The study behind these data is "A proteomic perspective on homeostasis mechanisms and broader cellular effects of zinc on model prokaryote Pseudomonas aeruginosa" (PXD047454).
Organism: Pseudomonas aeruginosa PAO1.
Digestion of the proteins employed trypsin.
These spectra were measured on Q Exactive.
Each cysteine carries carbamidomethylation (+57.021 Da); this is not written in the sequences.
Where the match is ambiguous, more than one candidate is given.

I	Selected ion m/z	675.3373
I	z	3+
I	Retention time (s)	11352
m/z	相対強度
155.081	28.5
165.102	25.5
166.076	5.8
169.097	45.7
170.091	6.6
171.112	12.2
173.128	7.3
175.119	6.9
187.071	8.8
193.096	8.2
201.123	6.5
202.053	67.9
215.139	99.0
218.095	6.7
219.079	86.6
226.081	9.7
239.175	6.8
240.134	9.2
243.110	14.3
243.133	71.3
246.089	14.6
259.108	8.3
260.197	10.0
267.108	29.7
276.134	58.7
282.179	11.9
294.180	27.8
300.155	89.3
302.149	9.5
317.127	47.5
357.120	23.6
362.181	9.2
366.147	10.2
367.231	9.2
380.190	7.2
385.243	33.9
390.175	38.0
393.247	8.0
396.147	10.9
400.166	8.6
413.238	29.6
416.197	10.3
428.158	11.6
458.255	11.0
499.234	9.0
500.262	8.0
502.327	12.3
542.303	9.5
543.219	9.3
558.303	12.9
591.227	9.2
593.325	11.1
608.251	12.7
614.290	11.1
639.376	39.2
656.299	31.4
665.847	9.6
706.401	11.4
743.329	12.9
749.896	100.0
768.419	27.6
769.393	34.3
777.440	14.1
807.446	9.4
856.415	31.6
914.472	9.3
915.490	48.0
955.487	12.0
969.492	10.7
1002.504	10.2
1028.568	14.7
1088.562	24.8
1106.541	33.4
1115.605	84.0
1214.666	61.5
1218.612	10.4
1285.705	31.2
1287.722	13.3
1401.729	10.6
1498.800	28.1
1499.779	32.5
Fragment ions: 155.081 b2-CH4SO | 219.079 b2 | 260.197 y2 | 302.149 b3-CH4SO | 317.127 int. NMA | 362.181 int. HEL-H2O | 366.147 b3 | 380.190 int. HEL | 390.175 int. FQN | 396.147 int. EHE | 416.197 int. NMAV | 458.255 y7++ | 502.327 y4 | 543.219 int. FEHE | 558.303 y9++ | 591.227 b5-NH3 | 608.251 b5 | 639.376 y5 | 768.419 y6 | 915.490 y7 | 1028.568 y8 | 1115.605 y9 | 1214.666 y10 | 1285.705 y11
Proposed peptide: AM(+15.99)FQNMAVSLFEHELIK (99%)
PTMs: oxidation on M2; Calculated monoisotopic mass: 2022.9907 Da; Precursor mass error: -0.3 ppm; Intensity explained: 33%; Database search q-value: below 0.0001; Protein: Large ribosomal subunit protein bL17 (rplQ, O52761); Residues: 19-35; Taxon: Pseudomonas aeruginosa; Observed mass: 2022.990 Da; Order not shown by the fragments: A1-M2, Q4-N5, E14-L15, I16-K17
Likely also present: LEGIIPALESSHALAEVFK [z=3] - 243.133 b2 | 294.180 y2 | 300.155 b3 | 393.247 y3 | 413.238 b4 | 593.325 y5 | 1088.562 y10 | 1401.729 y13